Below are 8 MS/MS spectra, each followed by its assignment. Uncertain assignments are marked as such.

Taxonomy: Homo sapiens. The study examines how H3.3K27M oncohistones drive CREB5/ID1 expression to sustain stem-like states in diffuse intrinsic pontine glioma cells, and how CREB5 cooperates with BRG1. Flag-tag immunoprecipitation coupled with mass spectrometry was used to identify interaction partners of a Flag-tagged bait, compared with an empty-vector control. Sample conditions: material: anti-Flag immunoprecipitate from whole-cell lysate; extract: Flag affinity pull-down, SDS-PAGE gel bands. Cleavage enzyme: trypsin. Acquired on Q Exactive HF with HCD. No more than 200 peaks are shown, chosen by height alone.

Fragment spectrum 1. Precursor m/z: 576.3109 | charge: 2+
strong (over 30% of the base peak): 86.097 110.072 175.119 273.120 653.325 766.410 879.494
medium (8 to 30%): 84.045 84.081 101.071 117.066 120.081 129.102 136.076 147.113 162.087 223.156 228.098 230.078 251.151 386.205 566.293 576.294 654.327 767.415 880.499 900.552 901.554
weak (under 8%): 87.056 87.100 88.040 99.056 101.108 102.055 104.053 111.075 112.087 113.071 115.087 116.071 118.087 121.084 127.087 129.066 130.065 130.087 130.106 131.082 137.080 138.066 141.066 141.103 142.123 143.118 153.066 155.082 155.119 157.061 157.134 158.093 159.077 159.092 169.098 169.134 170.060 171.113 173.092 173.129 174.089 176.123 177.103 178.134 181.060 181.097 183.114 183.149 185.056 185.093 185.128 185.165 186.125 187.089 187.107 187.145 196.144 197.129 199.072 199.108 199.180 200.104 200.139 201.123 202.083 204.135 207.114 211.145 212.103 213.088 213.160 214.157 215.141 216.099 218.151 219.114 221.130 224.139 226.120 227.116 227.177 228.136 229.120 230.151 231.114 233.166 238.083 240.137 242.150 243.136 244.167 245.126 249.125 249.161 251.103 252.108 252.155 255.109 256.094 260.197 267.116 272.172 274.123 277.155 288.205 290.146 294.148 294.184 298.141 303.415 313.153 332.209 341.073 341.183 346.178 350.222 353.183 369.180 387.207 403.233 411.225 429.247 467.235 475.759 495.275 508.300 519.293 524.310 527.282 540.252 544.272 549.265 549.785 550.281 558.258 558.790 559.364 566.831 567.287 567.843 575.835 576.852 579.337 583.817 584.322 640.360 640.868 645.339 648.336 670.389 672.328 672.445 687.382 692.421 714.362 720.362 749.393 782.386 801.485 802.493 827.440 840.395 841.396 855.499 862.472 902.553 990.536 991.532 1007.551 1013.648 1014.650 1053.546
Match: [Carbamidomethyl]-SQLLSYIDR
Estimated probability: 85%
Peak assignments: imm. L/I 86.097 | y7 879.494 | y6 766.410 | b2 273.120 | y5 653.325 | y1 175.119 | a1 117.066 | imm. Y 136.076 | y7 13C 880.499 | b3 386.205 | imm. Q-NH3 84.045 | y6 13C 767.415 | y4 566.293 | y5 13C 654.327 | imm. Q 101.071 | int LS 201.123 | int LS-CO 173.129 | b2-H2O 255.109 | imm. L/I 13C 87.100 | int LL-CO 199.180 | imm. D 88.040 | a2 245.126 | y3 403.233 | int YI-CO 249.161 | y8-NH3 990.536 | b2 13C 274.123 | y2 290.146 | y1-NH3 158.093 | int YI 277.155 | int LL 227.177 | int ID 229.120 | imm. R-NH3 112.087 | y8-H2O++ 495.275 | b2-NH3 256.094 | y8 1007.551 | int SY 251.103 | y4-NH3 549.265 | int LS-H2O 183.114 | b3 13C 387.207 | int QL-CO 214.157 | imm. Y 13C 137.080 | int QL 242.150 | b7 862.472 | b3-NH3 369.180 | y1 13C 176.123 | y8-NH3 13C 991.532

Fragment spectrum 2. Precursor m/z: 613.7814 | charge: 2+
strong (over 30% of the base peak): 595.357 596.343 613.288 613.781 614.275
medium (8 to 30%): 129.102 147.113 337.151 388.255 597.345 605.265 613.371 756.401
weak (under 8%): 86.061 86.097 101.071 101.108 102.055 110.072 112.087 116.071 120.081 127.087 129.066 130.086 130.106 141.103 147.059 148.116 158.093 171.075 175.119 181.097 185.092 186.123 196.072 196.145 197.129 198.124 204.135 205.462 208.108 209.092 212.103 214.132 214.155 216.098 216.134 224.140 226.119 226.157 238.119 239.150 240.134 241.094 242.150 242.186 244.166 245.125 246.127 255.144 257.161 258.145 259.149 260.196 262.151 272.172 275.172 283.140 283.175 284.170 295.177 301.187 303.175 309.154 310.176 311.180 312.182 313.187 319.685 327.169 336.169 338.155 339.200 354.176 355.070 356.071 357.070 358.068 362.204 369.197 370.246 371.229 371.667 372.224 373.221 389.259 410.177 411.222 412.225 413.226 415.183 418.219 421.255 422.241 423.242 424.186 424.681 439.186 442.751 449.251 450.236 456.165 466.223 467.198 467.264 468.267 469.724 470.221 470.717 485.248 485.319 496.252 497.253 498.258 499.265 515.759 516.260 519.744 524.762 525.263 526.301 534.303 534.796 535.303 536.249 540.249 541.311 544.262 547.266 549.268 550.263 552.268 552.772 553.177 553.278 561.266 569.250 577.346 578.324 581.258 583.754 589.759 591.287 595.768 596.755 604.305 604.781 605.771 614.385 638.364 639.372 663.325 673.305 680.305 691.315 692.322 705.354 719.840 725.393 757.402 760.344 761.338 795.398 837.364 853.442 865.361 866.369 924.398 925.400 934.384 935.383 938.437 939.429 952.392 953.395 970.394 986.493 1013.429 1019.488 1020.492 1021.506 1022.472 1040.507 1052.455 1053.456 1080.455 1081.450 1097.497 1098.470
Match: [Carbamidomethyl]-RGFEGSC[Propionamide]SQK
Estimated probability: 45%
Peak assignments: precursor++ 613.781 | y1-H2O 129.102 | y1 147.113 | precursor-NH3++ 605.265 | imm. Q 101.071 | precursor-H2O++ 604.781 | b8 952.392 | b6 691.315 | b9 1080.455 | b7 865.361 | y1-NH3 130.086 | y2-NH3 258.145 | precursor-NH3++ 13C 605.771 | b9 13C 1081.450 | a8 924.398 | b4 547.266 | a7 837.364 | b8-H2O 934.384 | b8 13C 953.395 | a9 1052.455 | y3 362.204 | y2 275.172 | a9 13C 1053.456 | b6-H2O 673.305 | b7 13C 866.369 | y2-H2O 257.161 | imm. F 120.081 | y6 680.305 | a8 13C 925.400 | y4 536.249 | y1-H2O 13C 130.106 | imm. E 102.055 | imm. R-NH3 112.087 | b3 418.219 | b6 13C 692.322 | y9 1013.429 | a6 663.325 | b1 214.132 | imm. K 101.108 | b8-H2O 13C 935.383 | y1 13C 148.116 | y2-NH3 13C 259.149

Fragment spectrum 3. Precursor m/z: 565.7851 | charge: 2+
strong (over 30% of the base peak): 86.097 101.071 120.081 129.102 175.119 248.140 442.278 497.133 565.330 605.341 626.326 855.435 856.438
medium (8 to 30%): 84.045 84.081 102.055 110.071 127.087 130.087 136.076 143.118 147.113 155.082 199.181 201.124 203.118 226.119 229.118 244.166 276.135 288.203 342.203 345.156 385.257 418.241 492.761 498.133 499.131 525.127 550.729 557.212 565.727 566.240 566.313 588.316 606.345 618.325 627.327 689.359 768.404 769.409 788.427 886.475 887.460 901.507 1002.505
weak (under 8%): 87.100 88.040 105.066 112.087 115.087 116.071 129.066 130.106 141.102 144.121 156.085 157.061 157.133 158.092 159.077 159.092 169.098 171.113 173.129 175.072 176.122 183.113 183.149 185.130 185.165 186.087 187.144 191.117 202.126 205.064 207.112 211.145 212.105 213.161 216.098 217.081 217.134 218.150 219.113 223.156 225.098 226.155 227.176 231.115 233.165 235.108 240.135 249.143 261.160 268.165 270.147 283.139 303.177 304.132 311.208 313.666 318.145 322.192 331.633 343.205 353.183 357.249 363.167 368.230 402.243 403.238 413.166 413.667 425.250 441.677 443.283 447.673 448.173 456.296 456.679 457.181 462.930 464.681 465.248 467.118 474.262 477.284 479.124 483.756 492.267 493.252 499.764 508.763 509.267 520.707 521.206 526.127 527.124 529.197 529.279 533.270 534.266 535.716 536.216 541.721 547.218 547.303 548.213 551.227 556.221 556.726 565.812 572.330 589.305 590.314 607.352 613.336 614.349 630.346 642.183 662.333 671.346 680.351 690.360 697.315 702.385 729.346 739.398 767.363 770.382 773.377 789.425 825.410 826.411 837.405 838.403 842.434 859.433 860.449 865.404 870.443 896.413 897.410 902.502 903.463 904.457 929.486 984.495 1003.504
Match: [Carbamidomethyl]-AFSYYGPLR
Estimated probability: 85%
Peak assignments: imm. L/I 86.097 | y7 855.435 | y5 605.341 | a2 248.140 | imm. F 120.081 | a1 101.071 | y1 175.119 | y7 13C 856.438 | y4 442.278 | y2 288.203 | y6 768.404 | int GP 155.082 | imm. Y 136.076 | int GP-CO 127.087 | y5 13C 606.345 | b2 276.135 | y8 1002.505 | y5-NH3 588.316 | b3-H2O 345.156 | y3 385.257 | y6 13C 769.409 | y5++ 303.177 | y8 13C 1003.504 | y4-NH3 425.250 | imm. L/I 13C 87.100 | a2 13C 249.143 | b3 363.167 | y1-NH3 158.092 | y3-NH3 368.230 | y8-H2O 984.495 | imm. R-NH3 112.087 | int GPL 268.165 | y4 13C 443.283 | int PL-CO 183.149 | int FS 235.108 | int YGP 318.145 | y1 13C 176.122 | int GP 13C 156.085 | int FS-CO 207.112 | y5 13C2 607.352 | b1 129.066 | int PL 211.145

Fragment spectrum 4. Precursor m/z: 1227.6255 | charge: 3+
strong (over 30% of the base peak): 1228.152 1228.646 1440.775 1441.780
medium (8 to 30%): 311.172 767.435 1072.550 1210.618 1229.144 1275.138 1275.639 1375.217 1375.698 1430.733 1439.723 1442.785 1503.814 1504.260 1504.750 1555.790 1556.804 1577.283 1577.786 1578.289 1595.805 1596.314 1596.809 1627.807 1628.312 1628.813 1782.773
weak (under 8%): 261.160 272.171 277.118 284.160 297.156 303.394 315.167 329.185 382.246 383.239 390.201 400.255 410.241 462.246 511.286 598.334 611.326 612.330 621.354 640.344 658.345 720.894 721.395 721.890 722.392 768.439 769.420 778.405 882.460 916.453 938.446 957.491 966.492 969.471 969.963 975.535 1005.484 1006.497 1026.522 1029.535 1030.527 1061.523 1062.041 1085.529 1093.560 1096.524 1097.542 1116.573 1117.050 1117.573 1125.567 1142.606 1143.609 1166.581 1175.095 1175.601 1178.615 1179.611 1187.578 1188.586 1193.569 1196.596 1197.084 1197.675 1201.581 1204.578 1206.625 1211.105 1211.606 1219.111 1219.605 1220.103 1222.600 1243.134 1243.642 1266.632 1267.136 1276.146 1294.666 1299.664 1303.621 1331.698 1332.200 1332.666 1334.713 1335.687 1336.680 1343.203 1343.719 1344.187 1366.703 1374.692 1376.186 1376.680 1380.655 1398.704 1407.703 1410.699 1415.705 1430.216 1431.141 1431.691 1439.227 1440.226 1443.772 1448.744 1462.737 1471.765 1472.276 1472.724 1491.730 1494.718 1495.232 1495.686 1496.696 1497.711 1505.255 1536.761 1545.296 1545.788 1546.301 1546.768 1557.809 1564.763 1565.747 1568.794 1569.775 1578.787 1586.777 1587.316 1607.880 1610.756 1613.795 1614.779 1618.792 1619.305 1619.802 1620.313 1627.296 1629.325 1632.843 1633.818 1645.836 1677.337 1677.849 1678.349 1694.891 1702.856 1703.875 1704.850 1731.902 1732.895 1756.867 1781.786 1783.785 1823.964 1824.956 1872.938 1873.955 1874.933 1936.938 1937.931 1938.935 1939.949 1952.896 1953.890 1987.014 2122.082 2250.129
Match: GIGTVTFEQSIEAVQAISM[Oxidation]FN[Deamidated]GQLLFDRPMHVK
Estimated probability: 90%
Peak assignments: y12 13C 1441.780 | y12 1440.775 | y6 767.435 | y12 13C2 1442.785 | y13 13C 1556.804 | b4-H2O 311.172 | y13 1555.790 | y16 13C 1937.931 | y6 13C 768.439 | b5-H2O 410.241 | y12++ 13C 721.395 | y16-CH4SO 13C 1873.955 | y16 13C2 1938.935 | y8 1029.535 | y13 13C2 1557.809 | y12++ 720.894 | b4 329.185 | b11-NH3 1116.573 | y9 13C 1143.609 | y24++ 1374.692 | y16 1936.938 | y28-NH3++ 13C 1619.305 | y9-NH3 1125.567 | y28-NH3++ 13C2 1619.802 | y9 1142.606 | y11-NH3 1366.703 | b6-H2O 511.286 | y16-CH4SO 1872.938 | y5 611.326 | b7-H2O 658.345 | y3 383.239 | y26-NH3++ 1494.718 | b11-NH3 13C 1117.573 | y28-NH3++ 1618.792 | y26-NH3++ 13C 1495.232 | y28-NH3++ 13C3 1620.313 | y16 13C3 1939.949 | b9-NH3 916.453 | y14 1702.856 | b16-NH3 1614.779 | y28++ 1627.296 | y25-NH3++ 1430.216 | y7 882.460 | y13++ 778.405 | y21-NH3++ 1201.581 | b16-H2O 1613.795 | b14-NH3 1415.705

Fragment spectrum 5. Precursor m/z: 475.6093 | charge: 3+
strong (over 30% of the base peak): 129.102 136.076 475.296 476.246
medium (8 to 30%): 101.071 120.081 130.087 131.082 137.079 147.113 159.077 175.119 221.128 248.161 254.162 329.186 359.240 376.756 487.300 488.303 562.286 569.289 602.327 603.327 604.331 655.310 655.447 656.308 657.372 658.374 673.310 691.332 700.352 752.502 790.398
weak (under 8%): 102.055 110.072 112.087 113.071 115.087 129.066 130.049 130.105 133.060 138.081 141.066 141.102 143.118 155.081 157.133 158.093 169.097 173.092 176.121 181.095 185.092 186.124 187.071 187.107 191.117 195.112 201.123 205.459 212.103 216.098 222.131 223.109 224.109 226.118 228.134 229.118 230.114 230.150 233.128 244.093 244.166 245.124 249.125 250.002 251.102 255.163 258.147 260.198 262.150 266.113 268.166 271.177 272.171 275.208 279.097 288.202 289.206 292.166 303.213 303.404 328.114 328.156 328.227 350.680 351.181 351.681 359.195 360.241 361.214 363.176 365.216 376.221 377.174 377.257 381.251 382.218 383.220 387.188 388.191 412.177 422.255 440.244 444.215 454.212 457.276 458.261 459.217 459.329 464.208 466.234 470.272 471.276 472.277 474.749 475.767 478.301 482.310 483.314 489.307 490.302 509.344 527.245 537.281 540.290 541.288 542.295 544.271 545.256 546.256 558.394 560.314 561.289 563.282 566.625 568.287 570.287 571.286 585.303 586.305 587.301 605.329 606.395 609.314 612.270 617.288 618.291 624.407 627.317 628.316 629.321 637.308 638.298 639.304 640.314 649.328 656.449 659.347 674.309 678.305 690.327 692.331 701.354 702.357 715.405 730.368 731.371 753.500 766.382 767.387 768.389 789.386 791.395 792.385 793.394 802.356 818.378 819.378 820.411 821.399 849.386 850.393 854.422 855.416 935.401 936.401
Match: [Carbamidomethyl]-KEETQPPVALKK
Estimated probability: 55%
Peak assignments: y1-H2O 129.102 | y6 655.447 | y1 147.113 | y7 752.502 | imm. Q 101.071 | b5-H2O 655.310 | y7++ 376.756 | b5 673.310 | y1-NH3 130.087 | imm. E 102.055 | y9-H2O++ 482.310 | y4 459.329 | y7++ 13C 377.257 | y7 13C 753.500 | y6 13C 656.449 | b4-H2O 527.245 | y5 558.394 | y1-H2O 13C 130.105 | b4 545.256 | b1 186.124 | y6++ 328.227 | y2 275.208 | b3 444.215 | b5 13C 674.309 | b7-NH3 850.393 | b5-H2O++ 328.156 | b4 13C 546.256 | b6-NH3++ 377.174

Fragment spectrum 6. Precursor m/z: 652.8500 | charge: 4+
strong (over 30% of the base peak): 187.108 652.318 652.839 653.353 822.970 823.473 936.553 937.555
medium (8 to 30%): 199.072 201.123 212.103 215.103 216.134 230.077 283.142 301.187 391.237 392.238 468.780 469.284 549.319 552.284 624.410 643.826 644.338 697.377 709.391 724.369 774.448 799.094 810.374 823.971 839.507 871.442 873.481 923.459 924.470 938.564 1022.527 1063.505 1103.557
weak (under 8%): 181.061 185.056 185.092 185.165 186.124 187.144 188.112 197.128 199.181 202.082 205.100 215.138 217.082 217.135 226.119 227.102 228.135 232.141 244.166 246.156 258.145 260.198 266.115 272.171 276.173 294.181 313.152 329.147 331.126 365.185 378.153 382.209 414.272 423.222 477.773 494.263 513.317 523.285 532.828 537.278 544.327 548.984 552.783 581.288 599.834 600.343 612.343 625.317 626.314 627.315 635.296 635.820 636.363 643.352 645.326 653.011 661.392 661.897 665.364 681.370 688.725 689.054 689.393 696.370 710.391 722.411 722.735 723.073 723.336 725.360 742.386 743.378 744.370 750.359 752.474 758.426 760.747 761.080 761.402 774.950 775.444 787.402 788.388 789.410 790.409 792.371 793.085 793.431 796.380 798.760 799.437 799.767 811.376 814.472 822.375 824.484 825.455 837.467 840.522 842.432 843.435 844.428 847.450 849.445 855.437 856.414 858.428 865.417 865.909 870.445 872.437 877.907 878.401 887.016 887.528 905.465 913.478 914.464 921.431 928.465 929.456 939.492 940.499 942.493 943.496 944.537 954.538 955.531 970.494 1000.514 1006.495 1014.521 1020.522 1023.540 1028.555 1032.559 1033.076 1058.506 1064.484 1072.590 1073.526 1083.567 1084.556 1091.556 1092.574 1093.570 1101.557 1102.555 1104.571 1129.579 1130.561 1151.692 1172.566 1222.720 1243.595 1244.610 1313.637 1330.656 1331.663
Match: DVNDTGSFKPPEVASKPSGAPIIGPK
Estimated probability: 99%
Peak assignments: y10 936.553 | a2 187.108 | y10 13C 937.555 | y17++ 13C 823.473 | y17++ 822.970 | y17++ 13C2 823.971 | b2 215.103 | y10++ 468.780 | y10 13C2 938.564 | y9 839.507 | y6 624.410 | y24+++ 13C 799.094 | y3 301.187 | y16++ 774.448 | y17+++ 13C 549.319 | y10++ 13C 469.284 | y22+++ 722.411 | y2 244.166 | y8 752.474 | y17+++ 548.984 | a2 13C 188.112 | y4 414.272 | y16++ 13C 774.950 | int PPEVA 494.263 | y24+++ 798.760 | b12-H2O++ 635.296 | y21+++ 13C 689.054 | int GAP 226.119 | y21+++ 688.725 | y21+++ 13C2 689.393 | int PPEV 423.222 | y12 1151.692 | y18++ 887.016 | y13 1222.720 | y11++ 532.828 | y23+++ 13C 761.080 | y14++ 661.392 | int NDT 331.126 | b3 329.147 | int PSGAPI 523.285 | int VAS 258.145 | y23+++ 760.747 | int PSGA 313.152 | y14++ 13C 661.897

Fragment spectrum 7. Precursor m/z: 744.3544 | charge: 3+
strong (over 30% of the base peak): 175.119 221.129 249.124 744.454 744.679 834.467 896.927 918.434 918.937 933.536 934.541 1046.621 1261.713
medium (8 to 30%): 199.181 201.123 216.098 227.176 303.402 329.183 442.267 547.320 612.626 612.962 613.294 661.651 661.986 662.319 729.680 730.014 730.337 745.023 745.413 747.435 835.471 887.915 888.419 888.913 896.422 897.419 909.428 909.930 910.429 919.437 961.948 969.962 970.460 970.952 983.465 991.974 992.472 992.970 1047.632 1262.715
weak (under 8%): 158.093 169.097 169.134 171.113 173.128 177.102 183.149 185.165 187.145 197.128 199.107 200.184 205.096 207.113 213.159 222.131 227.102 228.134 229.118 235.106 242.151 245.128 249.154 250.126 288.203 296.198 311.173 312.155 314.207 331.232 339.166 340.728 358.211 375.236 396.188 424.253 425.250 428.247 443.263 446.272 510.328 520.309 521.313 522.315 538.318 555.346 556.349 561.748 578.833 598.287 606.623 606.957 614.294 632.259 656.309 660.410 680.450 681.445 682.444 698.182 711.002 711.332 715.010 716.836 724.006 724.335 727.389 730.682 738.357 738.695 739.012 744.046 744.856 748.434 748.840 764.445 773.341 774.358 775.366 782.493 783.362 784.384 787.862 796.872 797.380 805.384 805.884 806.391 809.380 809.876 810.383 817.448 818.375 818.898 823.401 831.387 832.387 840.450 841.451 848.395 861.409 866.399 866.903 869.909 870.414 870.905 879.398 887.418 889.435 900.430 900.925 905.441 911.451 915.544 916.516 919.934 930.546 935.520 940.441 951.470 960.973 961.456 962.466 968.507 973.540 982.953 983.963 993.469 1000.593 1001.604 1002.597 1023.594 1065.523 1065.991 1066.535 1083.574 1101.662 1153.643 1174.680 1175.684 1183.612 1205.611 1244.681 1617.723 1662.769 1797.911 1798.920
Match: unidentified

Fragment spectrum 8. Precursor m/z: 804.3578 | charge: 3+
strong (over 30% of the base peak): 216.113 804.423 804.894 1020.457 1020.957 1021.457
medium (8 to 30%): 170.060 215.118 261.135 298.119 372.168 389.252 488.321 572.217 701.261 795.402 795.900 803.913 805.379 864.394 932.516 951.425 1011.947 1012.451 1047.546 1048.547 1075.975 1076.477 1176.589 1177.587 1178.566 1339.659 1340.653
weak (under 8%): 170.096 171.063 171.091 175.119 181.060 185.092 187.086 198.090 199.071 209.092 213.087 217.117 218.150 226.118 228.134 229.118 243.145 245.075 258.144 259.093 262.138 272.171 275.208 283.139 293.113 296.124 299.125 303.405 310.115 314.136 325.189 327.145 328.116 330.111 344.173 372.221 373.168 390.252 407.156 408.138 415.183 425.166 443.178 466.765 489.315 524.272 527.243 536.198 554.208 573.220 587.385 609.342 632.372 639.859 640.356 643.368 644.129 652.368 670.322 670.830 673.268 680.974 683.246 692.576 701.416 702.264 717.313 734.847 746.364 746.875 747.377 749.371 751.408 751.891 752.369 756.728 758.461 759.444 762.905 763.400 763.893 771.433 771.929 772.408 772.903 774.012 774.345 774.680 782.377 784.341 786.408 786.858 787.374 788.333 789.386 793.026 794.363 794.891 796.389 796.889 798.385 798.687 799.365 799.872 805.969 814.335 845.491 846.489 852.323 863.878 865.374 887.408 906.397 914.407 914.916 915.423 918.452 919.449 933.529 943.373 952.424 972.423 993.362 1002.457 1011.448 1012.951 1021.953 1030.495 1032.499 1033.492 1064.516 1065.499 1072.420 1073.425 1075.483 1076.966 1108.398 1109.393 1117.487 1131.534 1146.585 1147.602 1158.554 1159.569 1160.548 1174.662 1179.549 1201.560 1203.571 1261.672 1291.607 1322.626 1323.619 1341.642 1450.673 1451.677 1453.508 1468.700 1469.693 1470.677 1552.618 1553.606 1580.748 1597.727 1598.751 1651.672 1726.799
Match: [Carbamidomethyl]-WQPDTEEEYEDSSGNVVNKK
Estimated probability: 55%
Peak assignments: y18++ 13C 1020.957 | a1 216.113 | y18++ 1020.457 | y18++ 13C2 1021.457 | b2 372.168 | y10 1047.546 | y11 1176.589 | y9 932.516 | y12 1339.659 | int PDTEEE 701.261 | y18-NH3++ 1011.947 | y19-NH3++ 1075.975 | y3 389.252 | y19-NH3++ 13C 1076.477 | y12 13C 1340.653 | y11 13C 1177.587 | y18-NH3++ 13C 1012.451 | int PDTEE 572.217 | y4 488.321 | y10 13C 1048.547 | y18-H2O++ 1011.448 | y8 845.491 | y16++ 914.407 | a2 344.173 | y16++ 13C 914.916 | a1 13C 217.117 | y7 758.461 | y13 1468.700 | y18++ 13C3 1021.953 | int PDTE 443.178 | int PD 213.087 | int PDT 314.136 | y19-H2O++ 1075.483 | y13 13C 1469.693 | y14 1597.727 | b8 1072.420 | b2 13C 373.168 | y16++ 13C2 915.423 | y11-H2O 1158.554 | int NK 243.145 | y2 275.208 | int PDTEEE 13C 702.264 | y13-H2O 1450.673 | y13-H2O 13C 1451.677 | int QP 226.118 | y12-NH3 1322.626 | y18-NH3++ 13C2 1012.951 | y14++ 799.365 | y14++ 13C 799.872 | b8 13C 1073.425 | int EE 259.093 | y8 13C 846.489 | int EY 293.113 | int PDTEE 13C 573.220 | precursor-NH3+++ 798.687 | y3 13C 390.252 | b6 814.335 | y15++ 863.878 | y12-NH3 13C 1323.619 | y15 1726.799 | y5 587.385 | y12++ 670.322 | y10++ 524.272 | b7 943.373 | int YED 408.138 | y3-NH3 372.221 | int ED 245.075 | int PD-CO 185.092 | y9++ 466.765 | int PDT-H2O 296.124 | y13++ 734.847